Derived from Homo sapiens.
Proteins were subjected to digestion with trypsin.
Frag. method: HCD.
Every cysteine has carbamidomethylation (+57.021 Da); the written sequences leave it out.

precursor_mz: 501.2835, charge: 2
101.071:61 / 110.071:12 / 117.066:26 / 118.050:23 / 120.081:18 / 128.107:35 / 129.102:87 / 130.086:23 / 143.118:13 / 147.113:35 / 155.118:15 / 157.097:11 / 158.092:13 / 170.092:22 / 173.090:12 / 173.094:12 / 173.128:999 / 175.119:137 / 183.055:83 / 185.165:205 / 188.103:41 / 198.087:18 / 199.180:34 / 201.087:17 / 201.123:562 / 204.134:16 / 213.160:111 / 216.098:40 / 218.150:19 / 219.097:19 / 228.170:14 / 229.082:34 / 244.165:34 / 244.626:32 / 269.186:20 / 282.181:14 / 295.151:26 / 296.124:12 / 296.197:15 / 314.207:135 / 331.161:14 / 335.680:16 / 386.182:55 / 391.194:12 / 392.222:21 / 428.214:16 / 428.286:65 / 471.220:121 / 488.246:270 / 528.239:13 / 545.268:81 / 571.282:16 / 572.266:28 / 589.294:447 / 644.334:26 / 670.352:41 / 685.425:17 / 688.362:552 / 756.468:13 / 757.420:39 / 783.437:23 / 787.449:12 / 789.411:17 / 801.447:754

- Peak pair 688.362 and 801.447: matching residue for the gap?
  Peak-to-peak difference 113.085; matches leucine or isoleucine (L/I), residue mass 113.084.

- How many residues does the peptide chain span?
  9 residues.

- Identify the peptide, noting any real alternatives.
  TVIVTPSQ(+0.98)R [0.99]

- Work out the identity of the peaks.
  - a2, 173.128
- y7, 801.447
- b2, 201.123
- y6, 688.362
- y5, 589.294
- y4, 488.246
- VI-CO internal, 185.165
- y1, 175.119
- b3, 314.207
- y4-NH3, 471.220
- VI internal, 213.160
- y6-H2O, 670.352
- y4++, 244.626
- y5-NH3, 572.266
- y5++, 295.151
- y7-H2O, 783.437
- y7-H2O++, 392.222
- y5-H2O, 571.282
- y6-H2O++, 335.680
- b3-H2O, 296.197
- y1-NH3, 158.092
- y3, 391.194

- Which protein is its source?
  Phosphoenolpyruvate carboxykinase [GTP], mitochondrial (PCK2, Q16822), residues 109 to 117.